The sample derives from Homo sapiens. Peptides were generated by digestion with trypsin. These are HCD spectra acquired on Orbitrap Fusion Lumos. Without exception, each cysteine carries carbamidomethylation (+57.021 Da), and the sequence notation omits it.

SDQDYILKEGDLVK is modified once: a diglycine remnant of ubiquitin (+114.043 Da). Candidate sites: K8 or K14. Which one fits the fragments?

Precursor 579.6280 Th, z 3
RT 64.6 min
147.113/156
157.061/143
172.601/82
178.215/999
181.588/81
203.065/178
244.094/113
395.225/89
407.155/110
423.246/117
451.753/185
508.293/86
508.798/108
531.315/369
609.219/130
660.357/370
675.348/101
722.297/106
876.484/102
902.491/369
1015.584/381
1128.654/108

The assignment to K8 agrees with y1 at 147.113, y5 at 531.315 and y6 at 660.357, while the assignment to K14 does not. K8 is the modified position, so the peptide reads SDQDYILK[GG]EGDLVK.

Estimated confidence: very strong
Fragment matches:
y1: 147.113
y5: 531.315
y6: 660.357
y7: 902.491
y7²⁺: 451.753
y8: 1015.584
y8²⁺: 508.293
y9: 1128.654
b2: 203.065
b5: 609.219
b6: 722.297
int(DQ): 244.094
int(QDY): 407.155
y8²⁺ 13C: 508.798